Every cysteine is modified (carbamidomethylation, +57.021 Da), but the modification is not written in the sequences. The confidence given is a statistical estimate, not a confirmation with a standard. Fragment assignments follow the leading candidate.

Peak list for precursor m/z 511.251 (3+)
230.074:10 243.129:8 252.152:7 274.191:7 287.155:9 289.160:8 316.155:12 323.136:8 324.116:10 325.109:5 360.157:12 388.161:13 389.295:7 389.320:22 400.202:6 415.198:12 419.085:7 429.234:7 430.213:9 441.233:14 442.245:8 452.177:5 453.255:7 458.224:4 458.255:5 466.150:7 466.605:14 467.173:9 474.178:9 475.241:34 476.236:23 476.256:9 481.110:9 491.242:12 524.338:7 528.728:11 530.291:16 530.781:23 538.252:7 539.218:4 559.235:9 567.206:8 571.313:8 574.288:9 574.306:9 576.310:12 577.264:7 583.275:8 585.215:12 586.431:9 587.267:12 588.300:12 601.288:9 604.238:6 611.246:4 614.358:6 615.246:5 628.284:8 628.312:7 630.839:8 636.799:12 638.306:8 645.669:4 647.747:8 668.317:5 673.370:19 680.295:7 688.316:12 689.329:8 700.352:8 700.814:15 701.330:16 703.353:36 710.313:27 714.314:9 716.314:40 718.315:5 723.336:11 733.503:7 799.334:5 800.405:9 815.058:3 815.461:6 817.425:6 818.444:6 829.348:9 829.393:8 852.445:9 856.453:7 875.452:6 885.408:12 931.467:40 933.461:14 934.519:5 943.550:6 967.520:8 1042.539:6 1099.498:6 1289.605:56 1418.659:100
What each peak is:
1418.66  y11
1289.61  y10
716.31  b6
931.47  y7
703.35  y5
475.24  y3
530.29  y8++
701.33  y11-NH3++
700.81  y11-H2O++
688.32  a6
415.20  b7++
636.80  y10-NH3++
574.31  y4
601.29  b5
829.39  b7
289.16  y2
583.28  b5-H2O
1042.54  y8-NH3
400.20  y6-NH3++
First choice: IEDDKDLEVWNR (99%)
Modified residues: none
Molecular formula: C66H102N18O24
Theoretical neutral mass: 1530.7314 Da
Share of listed intensity explained: 38%
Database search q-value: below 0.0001
Protein: Ribonucleoside-diphosphate reductase subunit beta (nrdF, Q577C9)
Protein positions: 24-35
Organism: Brucella abortus
Stretches of unproven order: N11-R12

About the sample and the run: The specimen is from Brucella abortus. Experimental condition: material: cell lysate; extract: Strep-tag affinity pull-down of MpcA (MagStrep XT beads). Proteolysis was carried out with trypsin. The instrument used was timsTOF Pro.